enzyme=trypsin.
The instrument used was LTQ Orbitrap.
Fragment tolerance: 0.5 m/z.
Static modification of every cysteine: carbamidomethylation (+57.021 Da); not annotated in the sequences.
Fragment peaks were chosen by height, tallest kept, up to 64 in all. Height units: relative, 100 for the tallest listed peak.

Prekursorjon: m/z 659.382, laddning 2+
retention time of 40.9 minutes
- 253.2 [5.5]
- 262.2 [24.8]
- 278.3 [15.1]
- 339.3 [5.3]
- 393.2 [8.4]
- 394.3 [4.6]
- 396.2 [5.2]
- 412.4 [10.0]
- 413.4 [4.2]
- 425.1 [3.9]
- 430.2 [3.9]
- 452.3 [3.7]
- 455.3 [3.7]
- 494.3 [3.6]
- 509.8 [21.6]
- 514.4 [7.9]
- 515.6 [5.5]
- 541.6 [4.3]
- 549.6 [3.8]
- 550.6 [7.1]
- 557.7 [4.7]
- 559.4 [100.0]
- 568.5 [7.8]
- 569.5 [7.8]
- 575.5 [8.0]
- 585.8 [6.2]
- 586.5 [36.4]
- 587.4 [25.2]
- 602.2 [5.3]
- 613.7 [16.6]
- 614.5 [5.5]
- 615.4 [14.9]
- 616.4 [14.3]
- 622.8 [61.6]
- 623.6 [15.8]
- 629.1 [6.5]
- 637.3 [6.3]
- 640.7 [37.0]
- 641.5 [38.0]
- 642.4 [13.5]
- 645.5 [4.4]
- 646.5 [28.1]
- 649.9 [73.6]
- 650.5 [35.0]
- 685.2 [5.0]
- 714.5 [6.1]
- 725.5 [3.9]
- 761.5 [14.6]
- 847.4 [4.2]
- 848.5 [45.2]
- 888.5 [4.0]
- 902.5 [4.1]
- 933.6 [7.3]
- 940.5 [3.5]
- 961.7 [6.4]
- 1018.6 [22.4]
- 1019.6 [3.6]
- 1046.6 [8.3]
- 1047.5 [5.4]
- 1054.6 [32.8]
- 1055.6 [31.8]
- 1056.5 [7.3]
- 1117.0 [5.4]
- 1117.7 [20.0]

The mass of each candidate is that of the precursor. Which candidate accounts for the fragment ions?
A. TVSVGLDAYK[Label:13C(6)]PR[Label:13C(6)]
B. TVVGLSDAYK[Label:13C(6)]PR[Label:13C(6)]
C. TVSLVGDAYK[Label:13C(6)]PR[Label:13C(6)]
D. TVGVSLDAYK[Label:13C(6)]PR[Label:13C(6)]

B, sequence TVVGLSDAYK[Label:13C(6)]PR[Label:13C(6)]. Matches (b and y ions) = 10 for A, 14 for B, 10 for C and 10 for D.

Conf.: 0.99
Assignments:
- 278.3: y2
- 412.4: y3
- 575.5: y4
- 646.5: y5
- 761.5: y6
- 848.5: y7
- 961.7: y8
- 1018.6: y9
- 509.8: y9++
- 1117.7: y10
- 559.4: y10++
- 339.3: b4-H2O
- 452.3: b5-H2O
- 725.5: b8-H2O
- 888.5: b9-H2O
- 649.9: p-H2O++
- 1019.6: y9 M+1